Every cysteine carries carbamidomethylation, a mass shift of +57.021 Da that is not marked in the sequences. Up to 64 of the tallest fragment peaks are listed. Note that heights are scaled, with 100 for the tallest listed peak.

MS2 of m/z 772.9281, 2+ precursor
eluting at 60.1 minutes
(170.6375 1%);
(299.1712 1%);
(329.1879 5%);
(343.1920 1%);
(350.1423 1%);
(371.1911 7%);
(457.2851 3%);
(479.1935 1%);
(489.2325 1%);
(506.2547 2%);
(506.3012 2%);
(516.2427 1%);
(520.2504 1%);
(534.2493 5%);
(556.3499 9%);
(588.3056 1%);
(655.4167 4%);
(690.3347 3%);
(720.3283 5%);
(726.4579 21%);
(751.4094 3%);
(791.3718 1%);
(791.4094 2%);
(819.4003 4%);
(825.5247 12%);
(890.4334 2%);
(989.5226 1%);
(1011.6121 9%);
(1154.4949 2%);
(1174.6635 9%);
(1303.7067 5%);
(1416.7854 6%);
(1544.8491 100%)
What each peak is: 329.1879 y3 +PGR, 457.2851 y4 +K, 556.3499 y5 +V, 655.4167 y6 +V, 726.4579 y7 +A, 825.5247 y8 +V, 1011.6121 y9 +W, 506.3012 y9++, 1174.6635 y10 +Y, 1303.7067 y11 +E, 1416.7854 y12 +L, 371.1911 b4, 534.2493 b5 +Y, 720.3283 b6 +W, 819.4003 b7 +V, 890.4334 b8 +A, 989.5226 b9 +V, 516.2427 b5-H2O, 343.1920 a4, 506.2547 a5, 1544.8491 parent, 520.2504 int(YWVA)
ID: GALEYWVAVVKPGR
Reliability: 99%
Mods: none
Share of listed intensity explained: 92%
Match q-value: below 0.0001

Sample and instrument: Cleaved with trypsin.